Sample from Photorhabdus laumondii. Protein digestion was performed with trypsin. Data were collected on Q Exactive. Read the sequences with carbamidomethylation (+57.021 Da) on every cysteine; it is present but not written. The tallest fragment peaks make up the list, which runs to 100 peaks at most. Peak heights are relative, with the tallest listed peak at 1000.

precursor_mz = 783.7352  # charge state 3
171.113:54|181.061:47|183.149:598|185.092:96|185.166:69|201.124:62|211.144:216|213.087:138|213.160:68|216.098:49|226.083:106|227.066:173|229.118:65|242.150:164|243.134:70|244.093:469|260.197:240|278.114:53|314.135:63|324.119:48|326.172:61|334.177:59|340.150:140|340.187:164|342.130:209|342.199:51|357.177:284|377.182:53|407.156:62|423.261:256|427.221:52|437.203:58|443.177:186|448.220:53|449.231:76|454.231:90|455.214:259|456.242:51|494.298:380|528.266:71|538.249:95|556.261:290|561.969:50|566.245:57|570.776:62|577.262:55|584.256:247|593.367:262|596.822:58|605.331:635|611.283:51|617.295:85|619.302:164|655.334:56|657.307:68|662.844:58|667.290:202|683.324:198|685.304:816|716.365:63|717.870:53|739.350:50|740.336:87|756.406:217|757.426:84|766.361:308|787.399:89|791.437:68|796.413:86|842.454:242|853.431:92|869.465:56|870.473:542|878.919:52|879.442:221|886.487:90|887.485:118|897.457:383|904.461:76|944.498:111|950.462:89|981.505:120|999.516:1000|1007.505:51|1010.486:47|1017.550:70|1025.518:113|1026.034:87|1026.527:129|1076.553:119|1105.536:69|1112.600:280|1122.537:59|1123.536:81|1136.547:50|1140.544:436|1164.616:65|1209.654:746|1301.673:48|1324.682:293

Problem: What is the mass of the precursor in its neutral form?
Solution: 2348.184 Da, where the mass equals 3 times (m/z − 1.00728).

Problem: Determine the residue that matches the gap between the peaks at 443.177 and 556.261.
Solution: The gap is 113.084, which matches leucine or isoleucine (L/I), residue mass 113.084.

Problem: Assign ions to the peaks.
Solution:
y2 +LK	260.20
y3 +Y	423.26
y4 +A	494.30
y5 +V	593.37
y7 +NY	870.47
y8 +E	999.52
y9 +I	1112.60
y10 +P	1209.65
y10^2	605.33
y11 +D	1324.68
y11^2	662.84
b3 +TPD	314.14
b4 +E	443.18
b5 +L	556.26
b6 +E	685.30
b8 +VL	897.46
b9 +Q	1025.52
b10 +D	1140.54
y8-18	981.51
y10-17^2	596.82
y12-18^2	717.87
b5-18	538.25
b6-18	667.29
b7-18	766.36
b8-18	879.44
b9-18	1007.51
b10-18	1122.54
a2	171.11
a5	528.27
a6	657.31
a8	869.47
internal PI-28	183.15
internal PD-28	185.09
internal VL-28	185.17
internal EV-28	201.12
internal PI	211.14
internal PD	213.09
internal VL	213.16
internal QD-28	216.10
internal EV	229.12
internal LQ	242.15
internal EL	243.13
internal QD	244.09
internal NY	278.11
internal PDE-18	324.12
internal DPI	326.17
internal YVA	334.18
internal PIE	340.19
internal PDE	342.13
internal LEV	342.20
internal LQD	357.18
internal NYV	377.18
internal ENY	407.16
internal NYVA	448.22
internal LQDP	454.23
internal PDEL	455.21
internal VLQD	456.24
internal PDELE	584.26
internal PIENY	617.30
internal PDELEV	683.32
internal PIENYV	716.37
b9 M+1	1026.53
b10-18 M+1	1123.54

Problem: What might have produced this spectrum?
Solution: TPDELEVLQDPIENYVAYLK (confidence 0.99)

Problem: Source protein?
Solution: Branched-chain alpha-keto acid dehydrogenase (GPY51_15780, A0A6L9JUI7), residues 269 to 288.

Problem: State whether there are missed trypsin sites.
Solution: The peptide contains none.

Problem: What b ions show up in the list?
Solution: b3, b4, b5, b6, b8, b9 and b10.